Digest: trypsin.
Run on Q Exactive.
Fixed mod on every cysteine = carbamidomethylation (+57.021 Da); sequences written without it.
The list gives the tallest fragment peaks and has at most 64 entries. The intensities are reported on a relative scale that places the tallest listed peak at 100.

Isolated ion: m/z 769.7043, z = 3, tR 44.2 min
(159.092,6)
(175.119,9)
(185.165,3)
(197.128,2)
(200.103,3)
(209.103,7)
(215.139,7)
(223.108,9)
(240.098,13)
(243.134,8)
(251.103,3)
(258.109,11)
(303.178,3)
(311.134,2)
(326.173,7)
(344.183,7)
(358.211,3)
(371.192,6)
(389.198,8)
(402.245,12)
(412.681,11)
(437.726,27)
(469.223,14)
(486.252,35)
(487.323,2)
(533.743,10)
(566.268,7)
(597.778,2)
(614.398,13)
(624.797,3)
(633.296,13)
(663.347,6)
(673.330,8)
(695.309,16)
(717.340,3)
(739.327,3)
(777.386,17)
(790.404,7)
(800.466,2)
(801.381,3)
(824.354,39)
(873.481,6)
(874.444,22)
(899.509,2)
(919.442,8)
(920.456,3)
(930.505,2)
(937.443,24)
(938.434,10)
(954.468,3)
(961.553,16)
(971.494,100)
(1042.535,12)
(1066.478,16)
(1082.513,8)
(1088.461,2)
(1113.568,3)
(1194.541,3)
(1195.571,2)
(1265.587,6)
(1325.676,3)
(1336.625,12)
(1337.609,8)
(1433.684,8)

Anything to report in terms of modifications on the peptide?
Nope.

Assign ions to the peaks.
[(175.12, "y1 +R"), (303.18, "y3 +AG"), (402.25, "y4 +V"), (777.39, "y7 +PYD"), (389.20, "y7(2+)"), (874.44, "y8 +P"), (437.73, "y8(2+)"), (971.49, "y9 +P"), (486.25, "y9(2+)"), (1042.54, "y10 +A"), (1113.57, "y11 +A"), (209.10, "b2 +HA"), (566.27, "b6"), (695.31, "b7 +E"), (824.35, "b8 +E"), (412.68, "b8(2+)"), (937.44, "b9 +I"), (469.22, "b9(2+)"), (1066.48, "b10 +E"), (533.74, "b10(2+)"), (1194.54, "b11 +Q"), (597.78, "b11(2+)"), (1265.59, "b12 +A"), (633.30, "b12(2+)"), (1336.63, "b13 +A"), (1433.68, "b14 +P"), (717.34, "b14(2+)"), (954.47, "y9-NH3"), (200.10, "int(AQ)"), (215.14, "int(EI-CO)"), (240.10, "int(EQ-H2O)"), (243.13, "int(EI)"), (258.11, "int(EQ)"), (371.19, "int(IEQ)")]

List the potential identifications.
1) HAAQSAEEIEQAAPPPYDVAGR	0.99

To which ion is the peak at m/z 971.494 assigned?
The signal at m/z 971.494 is annotated y9: the last 9 residues (PPPYDVAGR), charge 1+.